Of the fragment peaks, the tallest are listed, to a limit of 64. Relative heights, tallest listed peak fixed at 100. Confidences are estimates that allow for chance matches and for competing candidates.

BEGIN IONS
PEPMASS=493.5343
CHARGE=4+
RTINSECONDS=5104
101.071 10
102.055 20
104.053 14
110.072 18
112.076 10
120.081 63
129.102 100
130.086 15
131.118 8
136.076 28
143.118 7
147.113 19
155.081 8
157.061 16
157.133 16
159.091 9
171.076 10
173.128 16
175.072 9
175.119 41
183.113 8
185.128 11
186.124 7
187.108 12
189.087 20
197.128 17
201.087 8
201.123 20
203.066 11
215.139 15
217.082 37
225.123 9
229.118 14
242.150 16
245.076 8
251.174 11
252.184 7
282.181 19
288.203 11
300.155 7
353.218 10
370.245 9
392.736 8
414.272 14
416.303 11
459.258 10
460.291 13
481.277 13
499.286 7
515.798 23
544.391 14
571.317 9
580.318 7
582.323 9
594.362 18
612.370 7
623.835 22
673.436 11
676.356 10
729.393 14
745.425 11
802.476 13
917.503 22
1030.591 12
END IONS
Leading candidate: EIKQLLSELDEEKKIR
ID confidence: high, 99%
Modifications: none; Chemical formula: C86H151N23O29; Theoretical neutral mass: 1970.1048 Da; Precursor error: +1.7 ppm; Protein: SH3 domain-containing kinase-binding protein 1 (SH3KBP1, Q96B97); Taxon: Homo sapiens; Order not fixed by the main ion series: E1-Q4
Fragment matches: 101.071 imm. Q | 102.055 a(1) | 175.119 y(1) | 215.139 a(2) | 225.123 b(2)-H2O | 288.203 y(2) | 353.218 b(3)-H2O | 370.245 internal-IKQ | 392.736 y(6)-H2O^2+ | 416.303 y(3) | 459.258 y(7)^2+ | 481.277 b(4)-H2O | 499.286 b(4) | 515.798 y(8)^2+ | 544.391 y(4) | 571.317 y(9)-H2O^2+ | 580.318 y(9)^2+ | 594.362 b(5)-H2O | 612.370 b(5) | 623.835 y(10)^2+ | 673.436 y(5) | 802.476 y(6) | 917.503 y(7) | 1030.591 y(8)

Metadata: The analysed material came from Homo sapiens. Sample details: material: peripheral blood mononuclear cells; treatment: inflammatory stimulation; extract: nuclear proteins; method: Q Exactive LC-MS/MS. Cleaved with trypsin. Peptide fragmentation: HCD.